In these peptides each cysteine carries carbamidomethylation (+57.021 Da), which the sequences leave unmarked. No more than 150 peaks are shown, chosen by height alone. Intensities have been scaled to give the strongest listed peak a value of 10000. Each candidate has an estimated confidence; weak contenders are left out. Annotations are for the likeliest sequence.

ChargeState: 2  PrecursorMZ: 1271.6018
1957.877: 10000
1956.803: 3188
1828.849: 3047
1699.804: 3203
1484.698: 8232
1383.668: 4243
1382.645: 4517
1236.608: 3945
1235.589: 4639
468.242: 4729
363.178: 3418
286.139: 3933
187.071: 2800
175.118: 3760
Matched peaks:
- 175.118: y1 +R
- 363.178: y3 +GM
- 1235.589: y11
- 1382.645: y12 +F
- 1699.804: y15 +SQ(deam)T
- 1828.849: y16 +E
- 1957.877: y17 +E
- 187.071: b2 +EG
- 286.139: b3 +V
- 468.242: b5-H2O
Proposed sequence: EGVVTVEESQ(deam)TFGTELELTEGMR (0.50)

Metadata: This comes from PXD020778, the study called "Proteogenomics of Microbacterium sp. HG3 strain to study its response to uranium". The sample material stems from Microbacterium sp. Recorded for this sample: strain: HG3. Cleaved with trypsin. Spectra were acquired on Q Exactive HF.